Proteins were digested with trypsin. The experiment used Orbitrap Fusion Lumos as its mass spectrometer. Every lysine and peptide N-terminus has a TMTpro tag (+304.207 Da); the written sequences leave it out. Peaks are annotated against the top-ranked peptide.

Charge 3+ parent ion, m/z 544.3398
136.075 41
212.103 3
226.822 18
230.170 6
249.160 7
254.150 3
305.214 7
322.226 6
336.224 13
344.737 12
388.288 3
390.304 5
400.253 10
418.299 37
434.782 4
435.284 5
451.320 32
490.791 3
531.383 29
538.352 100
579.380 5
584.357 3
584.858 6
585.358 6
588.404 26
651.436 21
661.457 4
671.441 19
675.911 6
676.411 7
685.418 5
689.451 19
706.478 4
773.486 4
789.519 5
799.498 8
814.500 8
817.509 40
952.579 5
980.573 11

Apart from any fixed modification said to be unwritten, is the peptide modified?
The answer is no.

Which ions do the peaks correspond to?
538.35 -> y2, 136.08 -> Imm-Y, 817.51 -> b5, 418.30 -> b1, 451.32 -> y1, 531.38 -> b2, 588.40 -> b3, 651.44 -> y3, 689.45 -> b4, 671.44 -> b4-18, 980.57 -> b6, 799.50 -> b5-18, 814.50 -> y4, 305.21 -> whole tag, 789.52 -> a5, 390.30 -> a1, 952.58 -> a6, 661.46 -> a4

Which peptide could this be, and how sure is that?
{"LLGTQYISK": 0.99}

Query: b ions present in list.
b1, b2, b3, b4, b5 and b6.

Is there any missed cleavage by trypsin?
None.

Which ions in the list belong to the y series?
y1, y2, y3 and y4.